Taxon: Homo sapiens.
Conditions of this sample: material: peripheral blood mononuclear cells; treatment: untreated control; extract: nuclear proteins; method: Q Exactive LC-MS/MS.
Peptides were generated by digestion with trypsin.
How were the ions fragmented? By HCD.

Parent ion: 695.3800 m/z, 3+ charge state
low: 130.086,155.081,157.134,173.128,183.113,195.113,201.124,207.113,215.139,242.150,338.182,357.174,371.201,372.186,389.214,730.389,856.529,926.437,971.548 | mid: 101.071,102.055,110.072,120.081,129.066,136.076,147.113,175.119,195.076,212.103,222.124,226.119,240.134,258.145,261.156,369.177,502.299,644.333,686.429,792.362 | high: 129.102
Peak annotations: 147.113 -> y1, 261.156 -> y2, 389.214 -> y3, 195.113 -> y3²⁺, 502.299 -> y4, 686.429 -> y6, 856.529 -> y8, 971.548 -> y9, 258.145 -> b2, 129.102 -> y1-H2O, 130.086 -> y1-NH3, 372.186 -> y3-NH3, 240.134 -> b2-H2O, 369.177 -> b3-H2O, 102.055 -> a1, 242.150 -> internal GLA, 101.071 -> immonium Q
First choice: EKEVEKIEQN(deam)GLALIQNK
Confidence: 0.90
Alternative assignments: none found
Modifications: deamidation on N10
Molecular formula: C90H154N24O32
Calculated monoisotopic mass: 2083.1161 Da
Mass error: +1.0 ppm
Bond coverage: 8 of 17
From protein: Nesprin-1 (SYNE1, Q8NF91)
Position in protein: 7075-7092
Organism: Homo sapiens
Neutral mass: 2083.118 Da
Order taken from the database: E1-K2, E3-Q9, G11-L12, A13-L14